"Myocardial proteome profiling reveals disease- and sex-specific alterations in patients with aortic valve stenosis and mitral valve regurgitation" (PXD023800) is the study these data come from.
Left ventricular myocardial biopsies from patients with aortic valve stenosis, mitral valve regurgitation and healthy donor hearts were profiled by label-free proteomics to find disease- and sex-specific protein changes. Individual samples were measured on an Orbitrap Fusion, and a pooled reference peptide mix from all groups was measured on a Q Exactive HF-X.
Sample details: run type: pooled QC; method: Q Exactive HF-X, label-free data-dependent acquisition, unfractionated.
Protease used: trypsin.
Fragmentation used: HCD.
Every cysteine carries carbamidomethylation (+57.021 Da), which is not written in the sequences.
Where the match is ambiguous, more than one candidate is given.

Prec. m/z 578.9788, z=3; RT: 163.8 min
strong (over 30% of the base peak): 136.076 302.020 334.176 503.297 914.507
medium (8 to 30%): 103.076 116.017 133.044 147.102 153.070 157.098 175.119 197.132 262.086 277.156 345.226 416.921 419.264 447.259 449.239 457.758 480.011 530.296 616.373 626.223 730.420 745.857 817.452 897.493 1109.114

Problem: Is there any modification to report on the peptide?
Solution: No modification to report.

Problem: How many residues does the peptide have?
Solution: It contains 16 residues.

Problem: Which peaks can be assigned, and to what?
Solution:
y1	175.119
y3	345.226
y5	503.297
y6	616.373
y7	730.420
y8	817.452
y9	914.507
y9²⁺	457.758
b3	334.176
b4	447.259
y9-NH3²⁺	449.239
a4	419.264
internal TC	262.086
internal YI	277.156
immonium C(cam)	133.044
immonium Y	136.076

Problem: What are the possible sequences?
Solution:
1. LGYILTCPSNLGTGLR, probability 0.99

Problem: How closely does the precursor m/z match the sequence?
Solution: m/z calculated: 578.9784. Resulting error: +0.7 ppm.

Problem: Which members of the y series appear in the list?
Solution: y1, y3, y5, y6, y7, y8 and y9.